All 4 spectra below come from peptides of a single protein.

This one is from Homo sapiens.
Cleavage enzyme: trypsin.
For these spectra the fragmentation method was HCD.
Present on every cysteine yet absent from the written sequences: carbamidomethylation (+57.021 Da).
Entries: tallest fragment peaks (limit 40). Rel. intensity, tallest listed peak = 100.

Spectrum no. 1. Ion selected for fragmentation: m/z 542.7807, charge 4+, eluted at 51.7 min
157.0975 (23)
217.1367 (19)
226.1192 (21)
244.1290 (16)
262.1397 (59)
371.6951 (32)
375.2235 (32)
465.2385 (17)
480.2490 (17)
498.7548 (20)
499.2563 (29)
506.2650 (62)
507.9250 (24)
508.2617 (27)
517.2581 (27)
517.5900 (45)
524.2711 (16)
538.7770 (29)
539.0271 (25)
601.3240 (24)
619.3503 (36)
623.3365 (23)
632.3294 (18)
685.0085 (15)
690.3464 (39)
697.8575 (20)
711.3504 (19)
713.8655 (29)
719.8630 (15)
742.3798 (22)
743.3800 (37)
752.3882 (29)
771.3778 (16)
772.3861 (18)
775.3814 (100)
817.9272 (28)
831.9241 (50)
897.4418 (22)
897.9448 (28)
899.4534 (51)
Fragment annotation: 244.1290 (y2-18), 262.1397 (y2), 371.6951 (b6^2+), 375.2235 (y3), 506.2650 (y4), 517.2581 (b12^3+), 517.5900 (b12^3+ 13C), 619.3503 (y5), 632.3294 (y10^2+), 690.3464 (y16^3+), 711.3504 (b11^2+), 713.8655 (y11^2+), 742.3798 (b6), 771.3778 (y12^2+), 775.3814 (b12^2+), 831.9241 (b13^2+), 897.4418 (b14^2+), 897.9448 (b14^2+ 13C)
Possible sequences:
#1 VNRKEDYSRCLQIMLDK (99%)

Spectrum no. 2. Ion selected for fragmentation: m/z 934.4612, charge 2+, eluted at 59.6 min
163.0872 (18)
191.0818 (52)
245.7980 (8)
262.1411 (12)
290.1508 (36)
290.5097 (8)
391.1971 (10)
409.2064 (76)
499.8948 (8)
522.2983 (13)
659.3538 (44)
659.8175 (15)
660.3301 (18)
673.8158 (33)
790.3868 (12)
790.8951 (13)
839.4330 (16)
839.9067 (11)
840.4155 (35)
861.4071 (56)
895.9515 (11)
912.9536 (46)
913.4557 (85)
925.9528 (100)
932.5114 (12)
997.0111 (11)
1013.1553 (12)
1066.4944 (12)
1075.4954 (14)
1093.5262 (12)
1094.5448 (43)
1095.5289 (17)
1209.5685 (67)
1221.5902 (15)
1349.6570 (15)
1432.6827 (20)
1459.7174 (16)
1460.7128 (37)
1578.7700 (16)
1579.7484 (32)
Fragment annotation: 163.0872 (a1), 191.0818 (b1), 262.1411 (y2), 290.1508 (b2), 391.1971 (b3), 409.2064 (y3), 522.2983 (y4), 659.3538 (y5), 673.8158 (b10^2+), 839.4330 (y13^2+), 861.4071 (b13^2+), 913.4557 (y7-17), 925.9528 (precursor-17^2+), 1093.5262 (y8), 1094.5448 (b8), 1209.5685 (b9), 1221.5902 (y9), 1349.6570 (y10), 1459.7174 (b11), 1460.7128 (y11-17), 1578.7700 (y12)
Possible sequences:
#1 [+43.0058]-FVTQQQYRDHLFDK (99%)

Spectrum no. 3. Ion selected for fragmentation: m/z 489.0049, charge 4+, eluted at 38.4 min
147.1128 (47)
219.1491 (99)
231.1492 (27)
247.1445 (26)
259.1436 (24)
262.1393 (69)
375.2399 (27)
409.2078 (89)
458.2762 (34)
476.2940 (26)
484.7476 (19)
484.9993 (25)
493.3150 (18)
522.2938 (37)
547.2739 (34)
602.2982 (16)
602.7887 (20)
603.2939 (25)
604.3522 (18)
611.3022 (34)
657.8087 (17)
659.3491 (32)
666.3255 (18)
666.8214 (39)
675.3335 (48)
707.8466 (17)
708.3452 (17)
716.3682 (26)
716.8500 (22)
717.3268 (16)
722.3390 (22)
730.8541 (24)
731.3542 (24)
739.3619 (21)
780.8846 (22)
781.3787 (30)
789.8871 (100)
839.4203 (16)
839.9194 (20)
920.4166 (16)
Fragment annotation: 147.1128 (y1), 219.1491 (int(FV-28)), 247.1445 (int(FV)), 259.1436 (b2-17), 262.1393 (y2), 375.2399 (b3), 409.2078 (y3), 458.2762 (b4-18), 484.7476 (precursor-17^4+), 484.9993 (precursor-17^4+ 13C), 522.2938 (y4), 547.2739 (y8^2+), 602.2982 (y9-18^2+), 602.7887 (y9-17^2+), 603.2939 (y9-17^2+ 13C), 604.3522 (b5), 611.3022 (y9^2+), 659.3491 (y5), 666.3255 (y10-18^2+), 666.8214 (y10-17^2+), 675.3335 (y10^2+), 707.8466 (b11-17^2+), 708.3452 (b11-17^2+ 13C), 716.3682 (b11^2+), 730.8541 (y11-17^2+), 731.3542 (y11-17^2+ 13C), 739.3619 (y11^2+), 780.8846 (y12-18^2+), 781.3787 (y12-17^2+), 789.8871 (y12^2+), 839.4203 (y13^2+), 839.9194 (y13^2+ 13C)
Possible sequences:
#1 KFVTQQQYRDHLFDK (99%)

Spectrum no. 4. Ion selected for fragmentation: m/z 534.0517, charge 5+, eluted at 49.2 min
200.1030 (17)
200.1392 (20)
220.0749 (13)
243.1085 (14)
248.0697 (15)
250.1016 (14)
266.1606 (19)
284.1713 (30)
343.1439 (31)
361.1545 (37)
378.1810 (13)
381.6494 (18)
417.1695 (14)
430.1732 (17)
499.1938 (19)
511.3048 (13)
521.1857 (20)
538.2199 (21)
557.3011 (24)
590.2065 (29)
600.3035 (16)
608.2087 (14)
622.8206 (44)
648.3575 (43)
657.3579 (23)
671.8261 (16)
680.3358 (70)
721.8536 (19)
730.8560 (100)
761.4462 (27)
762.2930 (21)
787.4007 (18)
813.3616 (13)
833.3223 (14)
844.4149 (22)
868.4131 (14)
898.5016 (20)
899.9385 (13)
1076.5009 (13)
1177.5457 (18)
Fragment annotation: 200.1030 (int(AQ)), 220.0749 (a2), 243.1085 (int(QN)), 248.0697 (b2), 266.1606 (y2-18), 284.1713 (y2), 343.1439 (b3-18), 361.1545 (b3), 511.3048 (y4), 521.1857 (b4), 557.3011 (y9^2+), 590.2065 (b5-18), 608.2087 (b5), 622.8206 (y10^2+), 648.3575 (y5), 671.8261 (y11-17^2+), 680.3358 (y11^2+), 721.8536 (y12-18^2+), 730.8560 (y12^2+), 761.4462 (y6), 762.2930 (b7-18), 787.4007 (y13^2+), 833.3223 (b8-18), 844.4149 (y14^2+), 898.5016 (y7), 899.9385 (y15-17^2+)
Possible sequences:
#1 CSLCSATAQNLTDMNTHIHQVHK (99%)

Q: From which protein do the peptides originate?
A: E3 SUMO-protein ligase ZNF451 (ZNF451, Q9Y4E5).

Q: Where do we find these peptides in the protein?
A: KFVTQQQYRDHLFDK (220-234), FVTQQQYRDHLFDK (221-234), VNRKEDYSRCLQIMLDK (732-748), CSLCSATAQNLTDMNTHIHQVHK (755-777).

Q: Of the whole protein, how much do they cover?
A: Sequence coverage: 55/1061 residues, 5%.